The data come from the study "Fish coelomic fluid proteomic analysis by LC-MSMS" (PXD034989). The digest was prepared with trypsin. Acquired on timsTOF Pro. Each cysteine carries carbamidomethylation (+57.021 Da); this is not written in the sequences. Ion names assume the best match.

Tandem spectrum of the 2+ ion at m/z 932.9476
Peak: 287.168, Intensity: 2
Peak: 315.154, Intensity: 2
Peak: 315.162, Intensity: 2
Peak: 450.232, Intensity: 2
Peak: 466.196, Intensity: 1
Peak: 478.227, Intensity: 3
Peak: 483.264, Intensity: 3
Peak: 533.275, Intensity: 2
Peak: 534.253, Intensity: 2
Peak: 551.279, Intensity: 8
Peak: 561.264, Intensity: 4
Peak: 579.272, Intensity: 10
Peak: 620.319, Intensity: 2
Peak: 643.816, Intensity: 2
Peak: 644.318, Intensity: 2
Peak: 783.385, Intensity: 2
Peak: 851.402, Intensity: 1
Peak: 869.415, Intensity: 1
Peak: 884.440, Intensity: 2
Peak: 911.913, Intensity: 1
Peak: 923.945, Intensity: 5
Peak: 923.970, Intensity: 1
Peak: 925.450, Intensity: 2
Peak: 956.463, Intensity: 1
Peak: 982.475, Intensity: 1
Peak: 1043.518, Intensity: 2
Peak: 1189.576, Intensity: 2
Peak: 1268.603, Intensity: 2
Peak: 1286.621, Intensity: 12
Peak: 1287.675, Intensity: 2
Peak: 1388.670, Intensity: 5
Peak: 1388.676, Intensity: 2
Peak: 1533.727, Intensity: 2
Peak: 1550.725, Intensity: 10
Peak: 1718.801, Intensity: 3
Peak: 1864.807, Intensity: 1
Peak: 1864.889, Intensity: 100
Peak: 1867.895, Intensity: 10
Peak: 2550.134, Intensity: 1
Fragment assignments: 483.264 (y4), 620.319 (y5), 783.385 (y6), 884.440 (y7), 1189.576 (y10), 1286.621 (y11), 643.816 (y11++), 1550.725 (y13), 315.162 (b4), 478.227 (b5), 579.272 (b6), 1718.801 (b16), 1268.603 (y11-H2O), 1533.727 (y13-NH3), 561.264 (b6-H2O), 287.168 (a4), 450.232 (a5), 551.279 (a6), 923.945 (p-H2O++), 1864.889 (p), 644.318 (y11++ isotope)
Sequence: GSGIYTPFSATYHHAQK
P(correct): 99%
Mods: none | Formula: C85H121N23O25 | Precursor error: -5.2 ppm | Share of listed intensity explained: 82% | Bond coverage: 9 of 16 | Residues the ladder does not order: G1-I4, F8-A10, H14-Q16